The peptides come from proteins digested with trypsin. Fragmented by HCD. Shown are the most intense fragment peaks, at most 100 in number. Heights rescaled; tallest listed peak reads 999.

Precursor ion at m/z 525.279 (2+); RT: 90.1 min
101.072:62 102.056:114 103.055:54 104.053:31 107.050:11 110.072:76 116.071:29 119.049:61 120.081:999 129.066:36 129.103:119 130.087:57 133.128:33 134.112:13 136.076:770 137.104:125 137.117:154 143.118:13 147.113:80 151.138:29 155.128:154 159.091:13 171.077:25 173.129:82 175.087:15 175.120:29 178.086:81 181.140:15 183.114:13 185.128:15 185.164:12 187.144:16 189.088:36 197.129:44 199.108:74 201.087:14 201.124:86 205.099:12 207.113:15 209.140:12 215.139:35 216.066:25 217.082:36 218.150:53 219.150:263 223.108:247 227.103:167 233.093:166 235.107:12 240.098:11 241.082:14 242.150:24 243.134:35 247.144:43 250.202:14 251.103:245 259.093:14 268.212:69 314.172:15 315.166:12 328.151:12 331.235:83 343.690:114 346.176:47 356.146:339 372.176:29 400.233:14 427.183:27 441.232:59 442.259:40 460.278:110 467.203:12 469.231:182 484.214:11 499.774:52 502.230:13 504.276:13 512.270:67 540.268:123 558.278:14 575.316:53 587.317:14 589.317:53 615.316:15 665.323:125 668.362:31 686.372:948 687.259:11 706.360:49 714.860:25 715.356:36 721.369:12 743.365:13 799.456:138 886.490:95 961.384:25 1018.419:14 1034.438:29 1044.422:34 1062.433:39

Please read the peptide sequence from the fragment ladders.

Precursor at m/z 525.279 and 2+, hence neutral mass 1048.543 Da.

y series, read from the C-terminus, beginning at water plus a proton (19.018):
y1 147.113: +128.095 = K
y2 218.150: +71.037 = A
y3 331.235: +113.085 = L/I
y4 460.278: +129.043 = E
y5 589.317: +129.039 = E
y6 686.372: +97.055 = P
y7 799.456: +113.084 = L/I
y8 886.490: +87.034 = S
From the last y ion to the intact peptide (MH+): 163.06 = Y

The matched peptide reads YSIPEELAK and has a calculated mass of 1048.544 Da. The steps do not tell L from I, so the letters chosen there are not shown by the ladders.

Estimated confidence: secure, 99%
Assigned peaks: 147.113 y1, 218.150 y2, 331.235 y3, 460.278 y4, 589.317 y5, 686.372 y6, 343.690 y6 2+, 799.456 y7, 400.233 y7 2+, 886.490 y8, 251.103 b2, 129.103 y1-H2O, 130.087 y1-NH3, 201.124 y2-NH3, 668.362 y6-H2O, 233.093 b2-H2O, 346.176 b3-H2O, 223.108 a2, 185.128 internal-LA, 199.108 internal-PE-CO, 215.139 internal-EL-CO, 227.103 internal-PE, 241.082 internal-EE-H2O, 243.134 internal-EL, 259.093 internal-EE, 314.172 internal-ELA, 356.146 internal-PEE, 372.176 internal-EEL, 469.231 internal-IPEE, 540.268 internal-PEELA, 102.056 E immonium, 136.076 Y immonium